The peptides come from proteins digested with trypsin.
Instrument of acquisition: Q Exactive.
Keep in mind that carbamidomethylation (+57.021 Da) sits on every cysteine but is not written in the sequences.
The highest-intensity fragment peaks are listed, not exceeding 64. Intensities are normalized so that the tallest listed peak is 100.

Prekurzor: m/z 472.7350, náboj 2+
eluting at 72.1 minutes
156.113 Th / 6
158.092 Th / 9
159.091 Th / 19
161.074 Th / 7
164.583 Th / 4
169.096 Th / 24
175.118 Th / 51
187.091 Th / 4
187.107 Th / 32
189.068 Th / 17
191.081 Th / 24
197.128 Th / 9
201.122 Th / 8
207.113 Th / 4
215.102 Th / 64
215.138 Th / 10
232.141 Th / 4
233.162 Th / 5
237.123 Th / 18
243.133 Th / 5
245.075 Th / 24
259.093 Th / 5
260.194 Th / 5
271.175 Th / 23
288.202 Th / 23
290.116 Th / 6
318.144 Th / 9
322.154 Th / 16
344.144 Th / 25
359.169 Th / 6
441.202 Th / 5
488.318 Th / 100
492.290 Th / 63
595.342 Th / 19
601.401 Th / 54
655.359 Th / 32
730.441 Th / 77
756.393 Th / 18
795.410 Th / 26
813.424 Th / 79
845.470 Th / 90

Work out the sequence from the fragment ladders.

Charge 2+ and m/z 472.7350 put the neutral mass of the precursor at 943.455 Da.

Take water plus a proton (19.018) as the start and read the y series from the C-terminus:
y1 175.118: +156.100 = R
y2 288.202: +113.084 = L/I
y4 492.290: +204.088 = a gap that may be F + G (this step gives no order)
y5 655.359: +163.069 = Y
y6 756.393: +101.034 = T
y7 813.424: +57.031 = G
Beyond the last y ion, up to the whole peptide (MH+): 131.04 = M

b series from the N-terminal end, starting value H+ (1.007):
b2 189.068: +188.061 = a gap that may be G + M, or S + T (this step gives no order)
b3 290.116: +101.048 = T

Reading, N- to C-terminus: MGTY<204.088>LR (unresolved stretches are given as masses). Leu and Ile weigh the same, so both are written L.

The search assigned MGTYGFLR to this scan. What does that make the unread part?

The gap of 204.088 is GF, calculated 204.090.
Peptide mass: 943.459 Da (calculated).

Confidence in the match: high, 99%
Identified fragments: 813.424 is y7, 492.290 is y4, 175.118 is y1, 655.359 is y5, 795.410 is y7-H2O, 288.202 is y2, 271.175 is y2-NH3, 756.393 is y6, 189.068 is b2, 158.092 is y1-NH3, 161.074 is a2, 290.116 is b3